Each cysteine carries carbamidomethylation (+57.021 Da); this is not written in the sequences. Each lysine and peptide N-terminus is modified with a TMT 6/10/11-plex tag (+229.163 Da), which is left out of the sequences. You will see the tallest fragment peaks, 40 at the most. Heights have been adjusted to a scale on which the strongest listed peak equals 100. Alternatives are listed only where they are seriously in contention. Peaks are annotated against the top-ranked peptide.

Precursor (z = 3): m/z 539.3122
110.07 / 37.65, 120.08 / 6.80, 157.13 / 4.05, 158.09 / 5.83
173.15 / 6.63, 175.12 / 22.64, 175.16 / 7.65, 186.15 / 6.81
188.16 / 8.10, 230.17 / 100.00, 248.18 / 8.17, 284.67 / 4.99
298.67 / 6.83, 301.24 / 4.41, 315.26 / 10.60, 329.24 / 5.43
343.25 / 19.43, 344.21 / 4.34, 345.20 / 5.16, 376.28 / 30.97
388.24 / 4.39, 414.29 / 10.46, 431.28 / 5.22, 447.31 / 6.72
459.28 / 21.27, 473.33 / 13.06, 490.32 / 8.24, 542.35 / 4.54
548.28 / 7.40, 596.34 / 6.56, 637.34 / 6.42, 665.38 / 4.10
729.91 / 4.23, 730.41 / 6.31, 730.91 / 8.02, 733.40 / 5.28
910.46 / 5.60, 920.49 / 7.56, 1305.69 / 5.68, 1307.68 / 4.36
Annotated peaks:
y1 376.28
y2 447.31
y4 665.38
b2 388.24
b3 459.28
b4 596.34
b4^2+ 298.67
a3 431.28
imm. H 110.07
tag ion 230.17
Rank 1: TGAHLELSMAK, very strong, 99%
Formula: C65[13C]8H124N16[15N]2O20S
Theoretical neutral mass: 1614.9169 Da
Mass error: -1.3 ppm
Protein match: Vigilin (hdlbpa, A0A8M2BDG6)
Residues: 114-124
Taxon: Danio rerio

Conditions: Organism: Danio rerio. Conditions of this sample: material: testis; time: 21 days exposure. Proteolysis: trypsin. Note that the instrument was Q Exactive.